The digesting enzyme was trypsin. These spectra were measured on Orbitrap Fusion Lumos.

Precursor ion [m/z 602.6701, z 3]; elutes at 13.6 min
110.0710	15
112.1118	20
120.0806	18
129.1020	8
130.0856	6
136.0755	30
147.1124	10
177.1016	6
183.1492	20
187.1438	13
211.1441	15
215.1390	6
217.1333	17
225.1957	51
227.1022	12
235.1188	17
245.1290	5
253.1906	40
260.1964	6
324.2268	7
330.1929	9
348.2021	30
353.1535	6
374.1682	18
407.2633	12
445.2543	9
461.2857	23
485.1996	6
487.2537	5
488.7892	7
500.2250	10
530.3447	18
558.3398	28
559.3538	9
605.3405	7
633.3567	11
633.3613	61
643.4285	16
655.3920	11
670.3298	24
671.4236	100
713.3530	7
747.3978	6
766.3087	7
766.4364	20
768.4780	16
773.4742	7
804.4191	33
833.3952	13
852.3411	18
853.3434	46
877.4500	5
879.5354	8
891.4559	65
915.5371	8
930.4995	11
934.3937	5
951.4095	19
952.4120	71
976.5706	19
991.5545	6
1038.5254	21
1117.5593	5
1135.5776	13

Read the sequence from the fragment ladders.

The neutral mass calculated from the precursor m/z 602.6701 and charge 3+ is 1804.988 Da.

y ions, from the C-terminus, starting at water plus a proton (19.018):
y1 147.1124: +128.0946 = K
y2 260.1964: +113.0840 = L/I
y3 407.2633: +147.0669 = F
y5 633.3613: +226.0980 = a mass that would fit E + P
y6 747.3978: +114.0365 = N
y7 804.4191: +57.0213 = G
y8 891.4559: +87.0368 = S
y9 1038.5254: +147.0695 = F
y10 1135.5776: +97.0522 = P
Delta (MH+ - last y): 670.42 = an unread stretch

From the N-terminus, the b series, with one proton (1.007) as its origin:
b2 211.1441: +210.1368 = a mass that would fit L/I + P
b3 348.2021: +137.0580 = H
b4 445.2543: +97.0522 = P
b5 558.3398: +113.0855 = L/I
b6 671.4236: +113.0838 = L/I
b7 768.4780: +97.0544 = P
b8 915.5371: +147.0591 = F

Sequence with mass gaps: [gap 210.1368]HPLLPFSGN[gap 226.0980]FLK. I and L are not distinguished.

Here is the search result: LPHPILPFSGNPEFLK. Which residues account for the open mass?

210.1368 Da is LP, whose residues add up to 210.137.
226.0980 Da is PE, whose residues add up to 226.095.
Whole peptide: calculated 1804.988 Da, measured 1804.988.

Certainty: near certain
Fragment assignments: imm. H = 110.0710, imm. F = 120.0806, y1-H2O = 129.1020, y1-NH3 = 130.0856, y1 = 147.1124, a2 = 183.1492, b2 = 211.1441, int(PF-CO) = 217.1333, int(PE) = 227.1022, int(PH) = 235.1188, int(PF) = 245.1290, y2 = 260.1964, int(PIL) = 324.2268, b3-H2O = 330.1929, b3 = 348.2021, int(PEF) = 374.1682, y3 = 407.2633, b4 = 445.2543, int(HPIL) = 461.2857, int(PEFL) = 487.2537, a5 = 530.3447, b5 = 558.3398, y5 = 633.3613, a6 = 643.4285, int(PHPILP) = 655.3920, b6 = 671.4236, y6 = 747.3978, b7 = 768.4780, y7 = 804.4191, y8 = 891.4559, b8 = 915.5371, y9 = 1038.5254, y10-H2O = 1117.5593, y10 = 1135.5776